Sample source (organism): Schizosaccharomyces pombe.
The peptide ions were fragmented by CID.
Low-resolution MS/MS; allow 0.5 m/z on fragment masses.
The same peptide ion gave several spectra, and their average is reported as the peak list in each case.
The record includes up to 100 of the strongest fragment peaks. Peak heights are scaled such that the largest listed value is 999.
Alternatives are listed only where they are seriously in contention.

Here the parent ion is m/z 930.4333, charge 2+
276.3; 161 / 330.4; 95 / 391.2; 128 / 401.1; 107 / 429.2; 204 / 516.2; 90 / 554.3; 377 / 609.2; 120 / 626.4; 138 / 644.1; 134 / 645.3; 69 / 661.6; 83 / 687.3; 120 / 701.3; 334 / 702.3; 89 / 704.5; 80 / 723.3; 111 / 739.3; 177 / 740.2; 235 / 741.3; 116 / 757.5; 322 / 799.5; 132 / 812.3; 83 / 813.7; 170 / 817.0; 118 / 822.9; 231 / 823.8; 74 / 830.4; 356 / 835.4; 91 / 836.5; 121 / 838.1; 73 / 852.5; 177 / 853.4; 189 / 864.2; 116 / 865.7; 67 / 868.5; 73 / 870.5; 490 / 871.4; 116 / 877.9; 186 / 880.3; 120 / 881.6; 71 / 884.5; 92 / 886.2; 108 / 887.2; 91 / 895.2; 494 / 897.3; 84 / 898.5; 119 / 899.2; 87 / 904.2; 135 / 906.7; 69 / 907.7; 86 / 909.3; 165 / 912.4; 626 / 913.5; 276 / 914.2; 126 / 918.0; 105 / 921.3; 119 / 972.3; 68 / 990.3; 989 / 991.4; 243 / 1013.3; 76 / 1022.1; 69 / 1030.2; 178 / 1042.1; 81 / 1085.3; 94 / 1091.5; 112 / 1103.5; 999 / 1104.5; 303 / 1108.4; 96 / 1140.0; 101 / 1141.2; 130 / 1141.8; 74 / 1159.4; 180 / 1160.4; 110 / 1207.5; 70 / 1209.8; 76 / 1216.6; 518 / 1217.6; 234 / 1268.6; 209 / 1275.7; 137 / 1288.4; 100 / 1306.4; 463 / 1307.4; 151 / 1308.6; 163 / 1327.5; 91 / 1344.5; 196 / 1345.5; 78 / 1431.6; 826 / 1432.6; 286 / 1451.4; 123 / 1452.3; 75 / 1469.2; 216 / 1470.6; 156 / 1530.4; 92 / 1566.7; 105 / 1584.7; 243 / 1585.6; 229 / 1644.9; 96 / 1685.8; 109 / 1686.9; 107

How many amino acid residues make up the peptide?
Length: 15 residues.

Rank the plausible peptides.
- SQNVSQIIC(+57.02)EFYDTR (0.99)

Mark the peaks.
{"y2": 276.3, "y3": 391.2, "b4": 429.2, "b5": 516.2, "y4": 554.3, "y5": 701.3, "y5 M+1": 702.3, "b7-H2O": 739.3, "b7": 757.5, "y13++": 822.9, "y6": 830.4, "b8-H2O": 852.5, "b8-NH3": 853.4, "b8": 870.5, "b8 M+1": 871.4, "p-H2O++": 921.3, "y7-H2O": 972.3, "y7": 990.3, "y7 M+1": 991.4, "y8": 1103.5, "y8 M+1": 1104.5, "b10": 1159.4, "b10 M+1": 1160.4, "y9": 1216.6, "y9 M+1": 1217.6, "y10": 1344.5, "y10 M+1": 1345.5, "y11": 1431.6, "y11 M+1": 1432.6, "b13-H2O": 1566.7, "b13": 1584.7, "b13 M+1": 1585.6, "y13": 1644.9, "b14": 1685.8, "b14 M+1": 1686.9}

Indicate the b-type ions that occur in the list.
b4, b5, b7, b8, b10, b13 and b14.

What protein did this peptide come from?
Meiosis protein mei2 (mei2, P08965), residues 326 to 340.